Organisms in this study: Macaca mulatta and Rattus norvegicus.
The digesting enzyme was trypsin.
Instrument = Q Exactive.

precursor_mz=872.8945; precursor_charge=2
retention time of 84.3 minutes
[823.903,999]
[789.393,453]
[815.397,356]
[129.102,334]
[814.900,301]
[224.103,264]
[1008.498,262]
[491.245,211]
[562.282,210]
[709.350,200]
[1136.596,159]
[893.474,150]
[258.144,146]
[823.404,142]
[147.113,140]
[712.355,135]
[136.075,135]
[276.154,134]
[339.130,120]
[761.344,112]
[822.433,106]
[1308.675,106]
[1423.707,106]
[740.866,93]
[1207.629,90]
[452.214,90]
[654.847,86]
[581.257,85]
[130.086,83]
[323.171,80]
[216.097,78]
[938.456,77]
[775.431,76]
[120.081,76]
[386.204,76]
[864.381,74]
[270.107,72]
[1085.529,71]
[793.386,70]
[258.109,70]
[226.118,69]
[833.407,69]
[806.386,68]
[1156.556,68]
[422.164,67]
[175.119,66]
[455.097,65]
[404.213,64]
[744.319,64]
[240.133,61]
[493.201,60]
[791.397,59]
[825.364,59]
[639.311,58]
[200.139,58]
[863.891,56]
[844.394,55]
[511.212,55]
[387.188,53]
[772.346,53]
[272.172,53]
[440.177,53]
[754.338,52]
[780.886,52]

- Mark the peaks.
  [(120.081, "F immonium"), (129.102, "y1-H2O"), (130.086, "y1-NH3"), (147.113, "y1"), (200.139, "int. AK"), (216.097, "int. SQ"), (224.103, "b3-H3PO4"), (258.109, "int. QE"), (258.144, "y2-H2O"), (270.107, "int. PGD"), (276.154, "y2"), (339.130, "b4-H3PO4"), (386.204, "y3-H2O"), (387.188, "y3-NH3"), (404.213, "y3"), (440.177, "b5-H3PO4"), (491.245, "y4"), (511.212, "b6-H3PO4"), (562.282, "y5"), (639.311, "b7-H3PO4"), (654.847, "y12++"), (709.350, "y6"), (712.355, "y13++"), (740.866, "y14++"), (754.338, "b8-H3PO4"), (780.886, "y15-NH3++"), (789.393, "y15++"), (822.433, "y7"), (823.903, "p-H3PO4++"), (863.891, "p-H2O++"), (864.381, "p-NH3++"), (893.474, "y8"), (938.456, "b10-H3PO4"), (1008.498, "y9"), (1085.529, "b11-H3PO4"), (1136.596, "y10"), (1156.556, "b12-H3PO4"), (1207.629, "y11"), (1308.675, "y12"), (1423.707, "y13")]

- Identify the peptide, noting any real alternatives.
    S(+79.97)PGDTAKDALFASQEK (0.99)